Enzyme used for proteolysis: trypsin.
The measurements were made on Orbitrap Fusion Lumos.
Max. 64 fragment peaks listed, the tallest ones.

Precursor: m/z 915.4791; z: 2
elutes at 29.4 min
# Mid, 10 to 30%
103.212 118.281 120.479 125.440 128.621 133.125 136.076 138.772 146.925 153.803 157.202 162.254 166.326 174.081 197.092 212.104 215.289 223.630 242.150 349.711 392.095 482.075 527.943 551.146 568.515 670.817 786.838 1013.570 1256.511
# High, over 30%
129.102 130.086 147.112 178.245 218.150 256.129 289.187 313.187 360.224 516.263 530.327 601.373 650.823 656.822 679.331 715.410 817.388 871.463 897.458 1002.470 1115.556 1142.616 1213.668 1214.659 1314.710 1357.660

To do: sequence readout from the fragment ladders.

The uncharged mass of the precursor at m/z 915.4791 (2+) is 1828.944 Da.

y ladder from the C-terminus, baseline water + proton = 19.018:
y1 147.112: +128.094 = K
y2 218.150: +71.038 = A
y3 289.187: +71.037 = A
y4 360.224: +71.037 = A
y6 530.327: +170.103 = a gap, perhaps A + V, or G + L/I
y7 601.373: +71.046 = A
y8 715.410: +114.037 = N
y(n) 1013.570: +298.160 = residues left unassigned
y(n) 1142.616: +129.046 = E
y(n) 1213.668: +71.052 = A
y(n) 1314.710: +101.042 = T
MH+ minus the last y ion: 515.24 = residues left unassigned

Start at 1.007 (a proton) and follow the b series from the N-terminus:
b(n) 516.263: +515.256 = residues left unassigned
b(n) 817.388: +301.125 = a gap, perhaps D + W
b(n) 1002.470: +185.082 = a gap, perhaps A + N, or G + Q
b(n) 1115.556: +113.086 = L/I
b(n) 1357.660: +242.104 = a gap, perhaps N + Q

b 1357.660 plus y 530.327 differs from the neutral mass plus two protons by 57.03 = G
b 1357.660 plus y 360.224 differs from the neutral mass plus two protons by 113.07 = L/I

Together the steps give (515.256 Da)TAE(185.082 Da)LNAGLAAAK, with each open stretch written as its mass. Read L as L or I.

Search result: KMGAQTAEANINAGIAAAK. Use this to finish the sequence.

KMGAQ weighs 515.253, for the gap of 515.256.
AN weighs 185.080, for the gap of 185.082.
Total: 1828.947 Da calculated, 1828.944 Da from the precursor.

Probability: 99%
Peak assignments:
y1	147.11
y2	218.15
y3	289.19
y4	360.22
y6	530.33
y7	601.37
y8	715.41
y11	1013.57
y12	1142.62
y13	1213.67
y14	1314.71
b5	516.26
b8	817.39
b10	1002.47
b11	1115.56
b13++	650.82
b14	1357.66
b14++	679.33
y1-H2O	129.10
y1-NH3	130.09
b14-NH3++	670.82
int AGI	242.15
int AGIA	313.19